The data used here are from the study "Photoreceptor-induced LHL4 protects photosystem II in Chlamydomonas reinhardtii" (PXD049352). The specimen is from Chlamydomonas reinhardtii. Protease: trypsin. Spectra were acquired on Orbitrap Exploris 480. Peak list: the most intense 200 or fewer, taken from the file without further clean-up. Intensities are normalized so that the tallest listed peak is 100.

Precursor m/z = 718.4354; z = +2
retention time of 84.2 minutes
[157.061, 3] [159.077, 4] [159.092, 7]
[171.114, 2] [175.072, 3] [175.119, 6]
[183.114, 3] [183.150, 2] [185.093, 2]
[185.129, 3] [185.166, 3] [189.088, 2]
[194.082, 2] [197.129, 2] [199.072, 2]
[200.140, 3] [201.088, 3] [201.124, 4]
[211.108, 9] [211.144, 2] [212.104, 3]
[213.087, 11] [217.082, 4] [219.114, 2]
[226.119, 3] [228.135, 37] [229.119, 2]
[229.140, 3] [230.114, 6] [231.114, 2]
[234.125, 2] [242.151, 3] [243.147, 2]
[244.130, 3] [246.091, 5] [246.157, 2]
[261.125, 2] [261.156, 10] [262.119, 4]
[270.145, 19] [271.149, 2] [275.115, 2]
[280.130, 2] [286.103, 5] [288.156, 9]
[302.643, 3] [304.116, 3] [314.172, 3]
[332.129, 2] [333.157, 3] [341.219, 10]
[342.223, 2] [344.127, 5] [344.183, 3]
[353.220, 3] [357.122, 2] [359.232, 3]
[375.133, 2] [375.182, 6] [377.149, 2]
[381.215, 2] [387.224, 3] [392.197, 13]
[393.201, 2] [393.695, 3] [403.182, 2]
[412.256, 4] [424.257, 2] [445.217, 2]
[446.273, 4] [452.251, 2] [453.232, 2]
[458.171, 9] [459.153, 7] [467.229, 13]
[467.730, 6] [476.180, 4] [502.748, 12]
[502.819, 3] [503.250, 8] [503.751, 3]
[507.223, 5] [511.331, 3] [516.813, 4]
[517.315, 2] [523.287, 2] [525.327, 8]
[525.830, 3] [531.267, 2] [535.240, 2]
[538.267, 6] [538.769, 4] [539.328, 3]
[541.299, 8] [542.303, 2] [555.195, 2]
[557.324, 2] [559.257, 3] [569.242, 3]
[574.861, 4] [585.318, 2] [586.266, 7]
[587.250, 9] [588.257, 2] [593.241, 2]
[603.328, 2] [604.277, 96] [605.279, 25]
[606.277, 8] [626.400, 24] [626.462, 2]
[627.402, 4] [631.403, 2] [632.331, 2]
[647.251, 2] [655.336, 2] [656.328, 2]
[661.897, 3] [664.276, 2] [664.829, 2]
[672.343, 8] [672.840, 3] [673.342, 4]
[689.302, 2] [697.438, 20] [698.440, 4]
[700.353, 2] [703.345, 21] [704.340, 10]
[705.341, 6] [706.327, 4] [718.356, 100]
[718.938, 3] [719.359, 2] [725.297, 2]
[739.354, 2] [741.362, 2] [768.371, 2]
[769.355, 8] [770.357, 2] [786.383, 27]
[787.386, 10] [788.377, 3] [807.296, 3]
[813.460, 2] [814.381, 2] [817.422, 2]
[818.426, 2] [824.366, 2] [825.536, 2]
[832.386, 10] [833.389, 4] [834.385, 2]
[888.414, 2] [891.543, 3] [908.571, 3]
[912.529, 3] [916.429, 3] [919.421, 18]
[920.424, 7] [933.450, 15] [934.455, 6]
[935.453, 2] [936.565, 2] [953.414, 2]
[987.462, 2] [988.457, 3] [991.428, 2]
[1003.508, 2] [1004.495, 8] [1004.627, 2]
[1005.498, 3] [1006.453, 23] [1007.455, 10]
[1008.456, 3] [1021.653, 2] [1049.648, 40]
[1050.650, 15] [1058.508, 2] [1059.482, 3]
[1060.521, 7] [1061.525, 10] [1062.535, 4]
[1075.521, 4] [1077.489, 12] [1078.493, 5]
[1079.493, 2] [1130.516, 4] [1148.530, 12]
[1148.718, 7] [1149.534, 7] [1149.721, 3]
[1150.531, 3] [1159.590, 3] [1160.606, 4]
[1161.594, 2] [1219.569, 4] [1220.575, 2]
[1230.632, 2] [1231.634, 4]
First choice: SSLVE[Dehydrated]IKAPGIIAR (prob. 0.85)
PTMs: dehydration on E5 | Chemical formula: C65H114N18O18 | Calculated mass: 1434.8558 Da | Error: +0.3 ppm | Explained intensity: 16% | Backbone bonds with an ion: 8 of 13 | Taxon: Chlamydomonas reinhardtii | Neutral mass: 1434.856 Da
Matched peaks:
m/z 175.12: y1
m/z 246.16: y2
m/z 626.40: y6
m/z 697.44: y7
m/z 825.54: y8
m/z 1049.65: y10
m/z 525.33: y10++
m/z 1148.72: y11
m/z 574.86: y11++
m/z 631.40: y12++
m/z 175.07: b2
m/z 288.16: b3
m/z 387.22: b4
m/z 516.81: y10-NH3++
m/z 157.06: b2-H2O
m/z 270.15: b3-H2O
m/z 359.23: a4
m/z 271.15: b3-H2O iso1
m/z 517.32: y10-NH3++ iso1
m/z 525.83: y10++ iso1
m/z 627.40: y6 iso1
m/z 698.44: y7 iso1
m/z 1050.65: y10 iso1
m/z 1149.72: y11 iso1